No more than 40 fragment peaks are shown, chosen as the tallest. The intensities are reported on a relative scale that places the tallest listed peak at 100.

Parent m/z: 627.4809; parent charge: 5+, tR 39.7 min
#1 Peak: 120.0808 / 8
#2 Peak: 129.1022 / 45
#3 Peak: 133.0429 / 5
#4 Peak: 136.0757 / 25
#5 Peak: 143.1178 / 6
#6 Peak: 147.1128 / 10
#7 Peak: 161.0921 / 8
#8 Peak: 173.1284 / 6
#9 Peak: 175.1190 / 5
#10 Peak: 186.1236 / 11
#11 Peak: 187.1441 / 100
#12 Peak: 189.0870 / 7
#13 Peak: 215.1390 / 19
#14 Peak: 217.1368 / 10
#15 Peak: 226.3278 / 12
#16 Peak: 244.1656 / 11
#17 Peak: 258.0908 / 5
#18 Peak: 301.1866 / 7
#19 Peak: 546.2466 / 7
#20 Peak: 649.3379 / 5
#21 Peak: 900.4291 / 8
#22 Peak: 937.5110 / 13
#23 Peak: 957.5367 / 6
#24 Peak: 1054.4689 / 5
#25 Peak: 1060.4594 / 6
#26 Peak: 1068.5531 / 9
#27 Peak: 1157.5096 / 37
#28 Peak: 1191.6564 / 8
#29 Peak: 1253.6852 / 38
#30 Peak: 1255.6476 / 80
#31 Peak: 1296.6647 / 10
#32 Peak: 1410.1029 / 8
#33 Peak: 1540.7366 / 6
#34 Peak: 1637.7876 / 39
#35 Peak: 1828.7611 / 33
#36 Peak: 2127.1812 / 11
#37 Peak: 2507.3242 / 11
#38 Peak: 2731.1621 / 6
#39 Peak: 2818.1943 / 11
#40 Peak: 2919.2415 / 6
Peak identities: 147.1128 = y1; 244.1656 = y2; 301.1866 = y3; 900.4291 = y8; 1060.4594 = y9; 1157.5096 = y10; 1828.7611 = y15; 2731.1621 = y24; 2818.1943 = y25; 2919.2415 = y26; 215.1390 = b2; 129.1022 = y1-H2O; 187.1441 = a2; 161.0921 = TS-CO internal; 186.1236 = GK internal; 189.0870 = TS internal; 258.0908 = PC[Carbamidomethyl] internal; 120.0808 = imm(F); 133.0429 = imm(C(cam)); 136.0757 = imm(Y)
Peptide candidates:
1. TLTSGGHAEHEGKPYC[Carbamidomethyl]NHPC[Carbamidomethyl]YSAMFGPK (good, 90%)
Precursor error: +1.3 ppm | Matched intensity: 55% | Backbone bonds with an ion: 10 of 27 | Residues whose order the peaks leave open: T1-L2, G5-K13, P14-H18, Y21-F25

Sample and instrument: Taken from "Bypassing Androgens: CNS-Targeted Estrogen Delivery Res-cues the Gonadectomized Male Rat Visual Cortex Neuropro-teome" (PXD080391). The analysed material came from Rattus norvegicus. Recorded for this sample: strain: Brown Norway; material: visual cortex. The protease here was trypsin. Measured on Orbitrap Exploris 480.